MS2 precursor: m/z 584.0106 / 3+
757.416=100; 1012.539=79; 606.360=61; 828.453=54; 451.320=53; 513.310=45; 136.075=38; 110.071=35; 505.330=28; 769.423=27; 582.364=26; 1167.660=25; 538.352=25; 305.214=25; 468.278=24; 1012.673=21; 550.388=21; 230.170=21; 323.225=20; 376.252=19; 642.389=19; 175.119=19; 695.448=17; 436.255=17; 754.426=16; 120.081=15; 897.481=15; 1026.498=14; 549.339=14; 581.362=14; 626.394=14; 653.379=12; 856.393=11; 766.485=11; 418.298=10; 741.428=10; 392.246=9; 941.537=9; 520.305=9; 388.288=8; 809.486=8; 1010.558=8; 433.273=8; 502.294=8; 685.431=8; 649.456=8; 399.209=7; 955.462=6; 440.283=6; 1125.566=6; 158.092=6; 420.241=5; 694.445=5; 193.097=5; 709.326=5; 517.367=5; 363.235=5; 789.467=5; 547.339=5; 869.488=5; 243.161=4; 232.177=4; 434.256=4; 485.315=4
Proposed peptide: [TMTpro]-SLHDALC[Carbamidomethyl]VVK[TMTpro]
Probability: 0.99
Elemental formula: C65[13C]14H134N16[15N]4O21S
Monoisotopic mass: 1749.0104 Da
Mass error: -0.3 ppm
Share of listed intensity explained: 32%
Bonds covered: 9 of 9
What each peak is: 110.071: imm(H) | 305.214: tag ion | 392.246: b1 | 451.320: y1 | 505.330: b2 | 550.388: y2 | 642.389: b3 | 649.456: y3 | 757.416: b4 | 809.486: y4 | 828.453: b5 | 941.537: b6

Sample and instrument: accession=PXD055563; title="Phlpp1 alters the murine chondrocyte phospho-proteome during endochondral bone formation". Organism of origin: Mus musculus. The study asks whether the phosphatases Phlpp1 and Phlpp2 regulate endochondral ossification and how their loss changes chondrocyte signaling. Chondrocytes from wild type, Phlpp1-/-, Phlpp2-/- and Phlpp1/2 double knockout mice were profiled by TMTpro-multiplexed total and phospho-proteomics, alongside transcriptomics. Recorded for this sample: material: chondrocytes; extract: total protein (unenriched); fraction: 01. The digestion used trypsin. The spectra were recorded on Orbitrap Fusion Lumos.